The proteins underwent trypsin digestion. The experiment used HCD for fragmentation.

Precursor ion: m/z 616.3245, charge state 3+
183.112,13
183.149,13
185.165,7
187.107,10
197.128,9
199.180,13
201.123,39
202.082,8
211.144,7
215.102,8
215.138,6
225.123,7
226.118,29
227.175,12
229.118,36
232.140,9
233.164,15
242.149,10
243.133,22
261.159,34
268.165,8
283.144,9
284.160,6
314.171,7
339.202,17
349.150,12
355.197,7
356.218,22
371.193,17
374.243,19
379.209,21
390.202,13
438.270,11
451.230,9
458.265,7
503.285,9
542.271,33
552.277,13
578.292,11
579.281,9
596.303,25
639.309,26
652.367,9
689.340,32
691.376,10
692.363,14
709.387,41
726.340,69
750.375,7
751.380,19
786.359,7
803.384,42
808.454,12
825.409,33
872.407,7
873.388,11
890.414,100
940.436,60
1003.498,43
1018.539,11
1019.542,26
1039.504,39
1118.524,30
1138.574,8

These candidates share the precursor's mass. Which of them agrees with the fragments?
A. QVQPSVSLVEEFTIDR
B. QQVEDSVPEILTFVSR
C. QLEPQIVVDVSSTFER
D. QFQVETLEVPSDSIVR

It's C: QLEPQIVVDVSSTFER. b and y ions that find a matching peak: 0 for A, 1 for B, 14 for C and 0 for D.

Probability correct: 99%
Fragment matches: 225.123 -> b2-NH3 | 226.118 -> y3 2+ | 242.149 -> b2 | 314.171 -> internal VVD | 339.202 -> internal PQI | 371.193 -> b3 | 438.270 -> internal PQIV | 451.230 -> y3 | 552.277 -> y4 | 578.292 -> b5-H2O | 579.281 -> b5-NH3 | 596.303 -> b5 | 639.309 -> y5 | 652.367 -> internal PQIVVD | 691.376 -> b6-H2O | 692.363 -> b6-NH3 | 709.387 -> b6 | 726.340 -> y6 | 808.454 -> b7 | 825.409 -> y7 | 940.436 -> y8 | 1039.504 -> y9 | 1138.574 -> y10